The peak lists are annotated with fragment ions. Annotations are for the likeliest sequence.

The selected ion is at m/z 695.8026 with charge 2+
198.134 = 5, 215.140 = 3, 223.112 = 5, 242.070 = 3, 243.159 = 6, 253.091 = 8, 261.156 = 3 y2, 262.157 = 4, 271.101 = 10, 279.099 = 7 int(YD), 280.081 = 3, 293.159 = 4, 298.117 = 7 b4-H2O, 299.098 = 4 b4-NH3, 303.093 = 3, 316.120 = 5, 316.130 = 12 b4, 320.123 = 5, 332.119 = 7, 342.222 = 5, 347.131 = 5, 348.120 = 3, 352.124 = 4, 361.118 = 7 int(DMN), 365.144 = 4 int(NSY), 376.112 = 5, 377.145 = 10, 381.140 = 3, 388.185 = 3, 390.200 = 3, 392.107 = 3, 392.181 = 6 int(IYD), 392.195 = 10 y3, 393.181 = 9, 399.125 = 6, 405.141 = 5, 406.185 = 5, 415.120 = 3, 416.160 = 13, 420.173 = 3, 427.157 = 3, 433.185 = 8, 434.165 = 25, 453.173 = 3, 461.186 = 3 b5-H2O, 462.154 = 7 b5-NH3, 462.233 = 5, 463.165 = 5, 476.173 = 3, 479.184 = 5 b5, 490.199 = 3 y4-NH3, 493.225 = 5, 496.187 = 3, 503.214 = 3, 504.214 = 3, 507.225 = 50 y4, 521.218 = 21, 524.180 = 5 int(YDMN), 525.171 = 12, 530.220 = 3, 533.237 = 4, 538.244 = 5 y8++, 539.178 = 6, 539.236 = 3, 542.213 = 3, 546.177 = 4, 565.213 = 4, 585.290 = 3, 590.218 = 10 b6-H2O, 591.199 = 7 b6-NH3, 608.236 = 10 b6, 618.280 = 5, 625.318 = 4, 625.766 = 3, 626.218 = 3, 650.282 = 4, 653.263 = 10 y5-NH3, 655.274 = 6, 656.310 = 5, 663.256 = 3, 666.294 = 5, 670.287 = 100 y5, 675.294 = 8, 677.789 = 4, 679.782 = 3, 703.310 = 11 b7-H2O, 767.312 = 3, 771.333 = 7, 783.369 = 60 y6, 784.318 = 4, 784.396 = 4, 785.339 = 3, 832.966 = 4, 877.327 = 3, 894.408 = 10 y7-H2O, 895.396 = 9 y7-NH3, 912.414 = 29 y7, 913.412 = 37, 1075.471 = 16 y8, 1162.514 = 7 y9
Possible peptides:
1. GGNSYEIYDMNK | 99%
Molecular formula: C59H87N15O22S
Precursor mass error: +2.6 ppm
Bonds covered: 8 of 11
Protein match: Mannan polymerase complex subunit mnn9 (mnn9, O36022)
Taxon: Schizosaccharomyces pombe
Neutral mass: 1389.591 Da

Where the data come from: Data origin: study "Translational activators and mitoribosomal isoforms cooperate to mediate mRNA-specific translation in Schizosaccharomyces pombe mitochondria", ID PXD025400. organism=Schizosaccharomyces pombe 927. The sample: material: mitochondria; extract: anti-cMyc immunoprecipitate. Digestion protease: trypsin. Tandem mass spectra were obtained on timsTOF Pro.